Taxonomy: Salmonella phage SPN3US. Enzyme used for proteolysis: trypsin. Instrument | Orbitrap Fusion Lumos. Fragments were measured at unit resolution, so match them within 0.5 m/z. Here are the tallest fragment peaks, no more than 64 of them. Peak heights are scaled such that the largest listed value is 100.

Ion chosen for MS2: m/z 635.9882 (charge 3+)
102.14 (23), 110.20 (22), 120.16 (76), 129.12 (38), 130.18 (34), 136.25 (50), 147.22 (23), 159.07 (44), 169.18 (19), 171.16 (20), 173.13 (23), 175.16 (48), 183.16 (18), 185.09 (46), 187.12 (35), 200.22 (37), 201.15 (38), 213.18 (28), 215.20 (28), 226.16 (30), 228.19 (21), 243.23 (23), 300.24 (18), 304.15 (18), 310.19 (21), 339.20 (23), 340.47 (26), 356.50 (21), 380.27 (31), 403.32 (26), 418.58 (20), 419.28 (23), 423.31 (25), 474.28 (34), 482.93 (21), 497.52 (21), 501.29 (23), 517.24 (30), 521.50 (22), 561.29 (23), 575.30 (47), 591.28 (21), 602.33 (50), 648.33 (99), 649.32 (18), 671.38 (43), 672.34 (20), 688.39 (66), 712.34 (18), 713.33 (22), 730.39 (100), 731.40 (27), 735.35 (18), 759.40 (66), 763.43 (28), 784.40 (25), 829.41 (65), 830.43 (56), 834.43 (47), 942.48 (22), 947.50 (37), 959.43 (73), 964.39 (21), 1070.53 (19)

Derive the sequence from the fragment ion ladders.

With m/z 635.9882 and charge 3+, the precursor has a neutral mass of 1904.943 Da.

Reading from the C-terminal end, the y series starts at water plus a proton (19.018):
y1 175.16: +156.14 = R
y2 304.15: +128.99 = E
y3 403.32: +99.17 = V
y4 474.28: +70.96 = A
y5 602.33: +128.05 = K/Q
y6 730.39: +128.06 = K/Q
y7 829.41: +99.02 = V
y8 942.48: +113.07 = L/I
y9 1070.53: +128.05 = K/Q
The last y ion falls 835.42 short of MH+, which corresponds to a stretch that the mass alone does not identify

b-ion ladder, read starting at the N-terminus, from a single proton (1.007):
b2 243.23: +242.22 = a gap (could be E + L/I, or K/Q + N, in either order)
b3 300.24: +57.01 = G
b5 561.29: +261.05 = a gap (could be C(+57.02) + T, or F + N, or M(+15.99) + N, in either order)
b ion 964.39: +403.10 = a stretch that the mass alone does not identify

Between the cleavages of b 561.29 and y 1070.53, by the precursor mass: 275.14 = a gap (could be C(+57.02) + D, or F + K/Q, or K/Q + M(+15.99), in either order)

The steps fix <gap 242.22>G<gap 261.05><gap 275.14>(K/Q)LV(K/Q)(K/Q)AVER, where a mass stands for residues that they leave open. L = Leu or Ile.

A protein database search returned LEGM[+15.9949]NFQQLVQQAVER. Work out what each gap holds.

LE weighs 242.127, for the gap of 242.22.
M[+15.9949]N weighs 261.078, for the gap of 261.05.
FQ weighs 275.127, for the gap of 275.14.
The peptide's calculated mass is 1904.941 Da.

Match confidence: confident
Fragment matches:
ion	m/z
y(1)+	175.16
y(2)+	304.15
y(3)+	403.32
y(4)+	474.28
y(5)+	602.33
y(6)+	730.39
y(7)+	829.41
y(8)+	942.48
y(9)+	1070.53
b(2)+	243.23
b(3)+	300.24
b(5)+	561.29
b(8)+	964.39
b(8)++	482.93
y(6)-H2O+	712.34
y(6)-NH3+	713.33
immonium F	120.16
y(6)+ M+1	731.40